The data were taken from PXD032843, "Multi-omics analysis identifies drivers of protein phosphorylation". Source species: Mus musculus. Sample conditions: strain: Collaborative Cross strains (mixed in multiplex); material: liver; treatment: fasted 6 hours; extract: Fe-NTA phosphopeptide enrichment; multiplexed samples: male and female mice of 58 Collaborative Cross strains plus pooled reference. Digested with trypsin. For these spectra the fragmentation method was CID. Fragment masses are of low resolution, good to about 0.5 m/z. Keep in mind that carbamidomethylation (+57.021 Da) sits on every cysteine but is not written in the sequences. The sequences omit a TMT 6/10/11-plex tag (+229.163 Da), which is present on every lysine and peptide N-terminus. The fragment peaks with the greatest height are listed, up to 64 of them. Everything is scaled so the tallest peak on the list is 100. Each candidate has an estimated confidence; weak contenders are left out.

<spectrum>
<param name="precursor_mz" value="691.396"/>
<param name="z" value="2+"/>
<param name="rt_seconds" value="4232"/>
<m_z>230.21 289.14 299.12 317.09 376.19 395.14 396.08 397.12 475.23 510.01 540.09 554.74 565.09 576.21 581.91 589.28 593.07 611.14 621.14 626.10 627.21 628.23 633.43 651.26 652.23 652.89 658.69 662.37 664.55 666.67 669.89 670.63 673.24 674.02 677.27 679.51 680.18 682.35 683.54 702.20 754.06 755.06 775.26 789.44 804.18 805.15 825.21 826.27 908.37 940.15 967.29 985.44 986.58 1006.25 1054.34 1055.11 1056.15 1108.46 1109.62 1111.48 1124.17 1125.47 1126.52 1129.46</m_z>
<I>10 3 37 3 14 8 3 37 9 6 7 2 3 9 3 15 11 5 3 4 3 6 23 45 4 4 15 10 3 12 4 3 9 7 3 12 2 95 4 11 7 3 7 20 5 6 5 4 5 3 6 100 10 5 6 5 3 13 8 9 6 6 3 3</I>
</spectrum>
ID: S(+79.97)PVSINVK (confidence 0.99)
Modified residues: phosphorylation on S1; Calculated mass: 1380.7784 Da; Intensity explained: 49%; Bond coverage: 6 of 7; Order taken from the database: P2-V3
Peak annotations:
985.44: y7
682.35: p-H2O 2+
397.12: b1
789.44: y5
589.28: y3
376.19: y1
702.20: y4
593.07: b3
986.58: y7 isotope
576.21: b3-NH3
475.23: y2
395.14: y5 2+
775.26: b5-H2O
908.37: b7-H3PO4
680.18: b4